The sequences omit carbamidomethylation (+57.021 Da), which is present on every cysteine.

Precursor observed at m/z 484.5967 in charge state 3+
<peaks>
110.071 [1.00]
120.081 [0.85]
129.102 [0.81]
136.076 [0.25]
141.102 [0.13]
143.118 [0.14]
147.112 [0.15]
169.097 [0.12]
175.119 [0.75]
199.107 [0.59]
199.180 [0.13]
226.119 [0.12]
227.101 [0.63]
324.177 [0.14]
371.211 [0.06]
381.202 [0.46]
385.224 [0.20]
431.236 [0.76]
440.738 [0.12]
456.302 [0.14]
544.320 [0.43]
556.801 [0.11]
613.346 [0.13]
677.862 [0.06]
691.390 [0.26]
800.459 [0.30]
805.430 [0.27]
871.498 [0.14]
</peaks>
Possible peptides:
* PEILGHNFIAGQR | high, 99%
PTMs: none; Theoretical neutral mass: 1450.7681 Da; Error: +0.1 ppm; Cleavages seen: 8 of 12; Protein: 2,5-dioxovalerate dehydrogenase (PP_3602, Q88GW5); Position in protein: 2-14; Protein's organism: Pseudomonas putida; Measured neutral mass: 1450.768 Da
Assigned peaks: {"y1": 175.119, "y4": 431.236, "y5": 544.320, "y6": 691.390, "y7": 805.430, "y10²⁺": 556.801, "y11²⁺": 613.346, "y12²⁺": 677.862, "b2": 227.101, "b6²⁺": 324.177, "b7²⁺": 381.202, "a2": 199.107, "imm. H": 110.071, "imm. F": 120.081}

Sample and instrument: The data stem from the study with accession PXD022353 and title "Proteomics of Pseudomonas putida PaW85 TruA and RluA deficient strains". The sample under study is from Pseudomonas putida KT2440. Sample details: strain: PaW85 (KT2440 isogenic); material: whole cells; genotype: wild type; medium: M9 glucose + casamino acids; time: mid-log phase. Peptides were generated by digestion with trypsin. Spectrometer: LTQ Orbitrap XL.